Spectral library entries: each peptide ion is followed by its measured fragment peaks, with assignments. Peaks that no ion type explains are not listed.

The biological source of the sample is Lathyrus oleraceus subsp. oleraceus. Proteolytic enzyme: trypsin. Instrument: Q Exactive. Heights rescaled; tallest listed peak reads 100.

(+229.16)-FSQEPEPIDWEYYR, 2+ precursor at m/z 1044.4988
120.08; 17 [imm F] / 136.08; 28 [imm Y] / 158.09; 8 [y1-NH3] / 175.12; 26 [y1] / 230.17; 100 [tag ion] / 326.17; 14 [PID internal] / 349.24; 8 [a1] / 377.24; 16 [b1] /
464.27; 16 [b2] / 501.25; 9 [y3] / 564.33; 12 [a3] / 592.33; 13 [b3] / 693.38; 11 [a4] / 721.37; 20 [b4] / 816.37; 50 [y5]
Probability: 99%

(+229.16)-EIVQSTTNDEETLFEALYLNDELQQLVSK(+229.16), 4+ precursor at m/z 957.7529
120.08; 33 [imm F] / 136.08; 23 [imm Y] / 217.08; 6 [DE-CO internal] / 230.08; 15 [ND internal] / 230.17; 33 [tag ion] / 233.16; 6 [LF-CO internal] / 242.15; 8 [LQ internal] / 245.08; 13 [DE internal] /
249.12; 6 [FE-CO internal] / 249.16; 9 [LY-CO internal] / 257.12; 6 [QQ internal] / 261.16; 6 [LF internal] / 277.12; 13 [FE internal] / 277.15; 8 [LY internal] / 331.12; 7 [TND internal] / 343.16; 6 [LND internal] /
348.16; 10 [FEA internal] / 359.12; 12 [NDE internal] / 359.21; 15 [b1] / 376.28; 55 [y1] / 463.31; 100 [y2] / 472.20; 6 [LNDE internal] / 472.30; 33 [b2] / 562.38; 62 [y3] /
571.36; 54 [b3] / 671.43; 9 [a4] / 675.46; 36 [y4] / 699.42; 51 [b4] / 786.45; 23 [b5] / 803.52; 10 [y5] / 869.49; 8 [b6-H2O] / 887.50; 24 [b6] /
988.55; 18 [b7] / 1102.59; 7 [b8] / 1217.62; 15 [b9] / 1558.73; 13 [b12-H2O]
Probability: 99%